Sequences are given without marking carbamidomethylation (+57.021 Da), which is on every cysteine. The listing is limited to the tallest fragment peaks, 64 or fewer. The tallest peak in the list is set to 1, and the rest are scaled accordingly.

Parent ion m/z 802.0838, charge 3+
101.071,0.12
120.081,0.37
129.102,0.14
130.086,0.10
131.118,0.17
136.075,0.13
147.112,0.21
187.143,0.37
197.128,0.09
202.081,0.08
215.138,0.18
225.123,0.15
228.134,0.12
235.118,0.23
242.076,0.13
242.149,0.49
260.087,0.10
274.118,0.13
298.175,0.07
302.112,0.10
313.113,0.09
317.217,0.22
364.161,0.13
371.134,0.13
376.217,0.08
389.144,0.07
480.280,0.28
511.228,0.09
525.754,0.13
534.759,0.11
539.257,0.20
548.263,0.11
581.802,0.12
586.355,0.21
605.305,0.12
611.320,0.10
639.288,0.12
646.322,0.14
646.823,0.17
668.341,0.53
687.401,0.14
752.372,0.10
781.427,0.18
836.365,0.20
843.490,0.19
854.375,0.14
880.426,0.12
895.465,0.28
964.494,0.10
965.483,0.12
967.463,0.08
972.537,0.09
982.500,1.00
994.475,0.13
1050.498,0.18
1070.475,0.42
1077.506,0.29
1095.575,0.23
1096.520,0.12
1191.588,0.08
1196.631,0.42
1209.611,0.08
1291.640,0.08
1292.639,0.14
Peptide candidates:
1. LQPHEFQGGTITISNLGMYGIK (99%)
Mods: none
Molecular formula: C108H170N28O32S
Calculated monoisotopic mass: 2403.2257 Da
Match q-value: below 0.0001
Measured neutral mass: 2403.230 Da
Peak assignments: {"147.112": "y1", "317.217": "y3", "480.280": "y4", "611.320": "y5", "668.341": "y6", "781.427": "y7", "895.465": "y8", "982.500": "y9", "1095.575": "y10", "1196.631": "y11", "242.149": "b2", "605.305": "b5", "752.372": "b6", "880.426": "b7", "994.475": "b9", "548.263": "b10(2+)", "129.102": "y1-H2O", "130.086": "y1-NH3", "964.494": "y9-H2O", "225.123": "b2-NH3", "1077.506": "b10-H2O", "539.257": "b10-H2O(2+)", "1291.640": "b12-H2O", "646.322": "b12-H2O(2+)", "187.143": "int TI-CO", "197.128": "int TI-H2O", "202.081": "int SN", "215.138": "int TI", "228.134": "int NL", "235.118": "int PH", "364.161": "int PHE", "511.228": "int PHEF", "639.288": "int PHEFQ", "101.071": "immonium Q", "120.081": "immonium F", "136.075": "immonium Y", "646.823": "b12-H2O(2+) M+1"}

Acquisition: The analysed material came from Actinia fragacea. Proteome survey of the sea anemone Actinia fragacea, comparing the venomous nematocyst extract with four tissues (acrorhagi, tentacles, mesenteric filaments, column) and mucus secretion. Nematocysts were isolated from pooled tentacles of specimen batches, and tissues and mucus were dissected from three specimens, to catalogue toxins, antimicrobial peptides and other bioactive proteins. Sample conditions: material: nematocysts; extract: SDT buffer protein extract, trypsin digest. Protease: trypsin. Acquired on Q Exactive HF.